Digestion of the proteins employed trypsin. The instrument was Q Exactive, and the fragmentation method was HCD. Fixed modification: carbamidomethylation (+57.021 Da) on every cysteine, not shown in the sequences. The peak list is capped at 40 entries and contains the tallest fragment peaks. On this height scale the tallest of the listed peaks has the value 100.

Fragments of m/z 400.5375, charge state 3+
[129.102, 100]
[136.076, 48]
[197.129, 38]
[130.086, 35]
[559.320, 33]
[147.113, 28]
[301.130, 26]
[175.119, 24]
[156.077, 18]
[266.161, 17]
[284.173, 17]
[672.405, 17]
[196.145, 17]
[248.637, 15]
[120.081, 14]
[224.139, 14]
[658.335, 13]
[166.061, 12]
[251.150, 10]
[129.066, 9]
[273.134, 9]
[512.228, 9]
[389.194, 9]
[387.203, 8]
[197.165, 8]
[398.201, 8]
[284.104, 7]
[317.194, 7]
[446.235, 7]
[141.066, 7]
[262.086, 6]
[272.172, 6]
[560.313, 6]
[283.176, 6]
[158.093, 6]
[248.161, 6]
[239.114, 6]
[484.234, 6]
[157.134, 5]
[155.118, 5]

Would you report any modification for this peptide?
None.

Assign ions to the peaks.
y(1) at 147.11 | y(2) at 284.17 | y(5) at 658.34 | y(6)^2 at 398.20 | y(1)-H2O at 129.10 | y(1)-NH3 at 130.09 | y(2)-H2O at 266.16 | y(6)-H2O^2 at 389.19 | b(2)-H2O at 224.14 | b(3)-H2O at 387.20 | internal HTCI at 512.23 | immonium Y at 136.08

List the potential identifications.
QLYHTCIHK
Assignment confidence: 99%

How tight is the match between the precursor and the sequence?
Theory gives m/z 400.5378; the error is then -0.9 ppm.

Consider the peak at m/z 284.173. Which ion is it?
Assignment for m/z 284.173: y(2), i.e. the last 2 residues (HK), charge 1+.

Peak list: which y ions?
y1, y2, y5 and y6.